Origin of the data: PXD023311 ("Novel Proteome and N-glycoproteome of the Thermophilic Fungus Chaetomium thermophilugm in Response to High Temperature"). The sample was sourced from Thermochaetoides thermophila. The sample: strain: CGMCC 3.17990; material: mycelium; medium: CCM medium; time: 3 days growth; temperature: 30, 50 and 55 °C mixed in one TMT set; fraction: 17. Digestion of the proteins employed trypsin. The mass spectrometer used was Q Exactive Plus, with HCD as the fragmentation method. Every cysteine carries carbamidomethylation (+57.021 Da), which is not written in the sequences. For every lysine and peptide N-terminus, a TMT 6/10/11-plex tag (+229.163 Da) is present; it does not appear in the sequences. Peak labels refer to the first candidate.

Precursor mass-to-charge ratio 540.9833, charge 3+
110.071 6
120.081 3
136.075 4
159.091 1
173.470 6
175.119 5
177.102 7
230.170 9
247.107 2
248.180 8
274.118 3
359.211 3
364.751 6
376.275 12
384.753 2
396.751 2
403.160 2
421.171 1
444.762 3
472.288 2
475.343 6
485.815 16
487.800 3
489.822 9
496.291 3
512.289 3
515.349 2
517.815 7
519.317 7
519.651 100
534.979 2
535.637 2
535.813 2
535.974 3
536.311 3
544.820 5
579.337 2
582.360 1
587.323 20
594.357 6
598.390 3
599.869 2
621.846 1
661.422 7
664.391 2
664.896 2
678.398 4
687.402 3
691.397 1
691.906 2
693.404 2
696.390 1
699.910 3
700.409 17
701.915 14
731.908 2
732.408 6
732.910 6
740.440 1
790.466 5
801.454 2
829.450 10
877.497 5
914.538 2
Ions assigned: 175.119: y1 | 230.170: cleaved tag | 359.211: b1 | 364.751: y4-CH4SO++ | 396.751: y4++ | 485.815: y6-CH4SO++ | 515.349: y2-NH3 | 517.815: y6++ | 519.651: p-CH4SO+++ | 534.979: p-H2O+++ | 587.323: b3 | 700.409: b4 | 801.454: a5 | 829.450: b5
Best match: ELDIELM[Oxidation]KR - 99%
Modifications: oxidation on M7
Formula: C65[13C]8H127N15[15N]2O21S
Calculated monoisotopic mass: 1619.9322 Da
Mass error: -2.6 ppm
Share of listed intensity explained: 51%
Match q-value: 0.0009
Protein: Septin-type G domain-containing protein (CTHT_0011000, G0S0R8)
Residues: 148-156
Observed mass: 1619.928 Da
Order not shown by the fragments: L2-D3, L6-K8